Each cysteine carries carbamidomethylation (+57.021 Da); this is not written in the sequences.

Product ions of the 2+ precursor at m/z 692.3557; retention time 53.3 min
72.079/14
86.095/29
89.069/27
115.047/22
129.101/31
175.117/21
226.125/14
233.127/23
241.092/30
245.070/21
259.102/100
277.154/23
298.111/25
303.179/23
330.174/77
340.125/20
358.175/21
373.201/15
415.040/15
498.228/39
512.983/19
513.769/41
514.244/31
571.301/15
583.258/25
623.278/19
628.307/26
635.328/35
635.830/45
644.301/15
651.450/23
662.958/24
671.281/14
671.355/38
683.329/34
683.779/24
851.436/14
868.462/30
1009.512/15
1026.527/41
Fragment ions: 175.117 (y1); 514.244 (y4); 868.462 (y7); 1026.527 (y9); 513.769 (y9²⁺); 635.328 (y12²⁺); 259.102 (b3); 358.175 (b4); 644.301 (b7); 851.436 (y7-NH3); 1009.512 (y9-NH3); 241.092 (b3-H2O); 498.228 (b6-H2O); 330.174 (a4); 340.125 (int. SHD); 72.079 (immonium V); 86.095 (immonium L/I); 635.830 (y12²⁺+i)
Peptide matches:
1. [+43.0058]-ASGVSAQLLSHDR - good, 90%
Calculated mass: 1382.6902 Da | Precursor mass error: +4.8 ppm | Matched intensity: 55% | Observed mass: 1382.697 Da | Stretches of unproven order: S2-G3, S5-A6, S10-D12

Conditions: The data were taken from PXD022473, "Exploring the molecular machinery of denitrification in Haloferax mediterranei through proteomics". The sample derives from Haloferax mediterranei ATCC 33500. Sample details: strain: R-4 (ATCC 33500); material: membrane fraction (detergent micelles); genotype: wild type; treatment: anaerobic with 50 mM nitrate (denitrifying); time: 6 days anaerobic incubation; medium: 20% salt water with 0.5% yeast extract; extract: Triton X-100 solubilised membrane proteins; method: reversed-phase peptide LC, positive ESI QTOF, Auto MS/MS. Proteins were subjected to digestion with trypsin. How were the ions fragmented? By CID.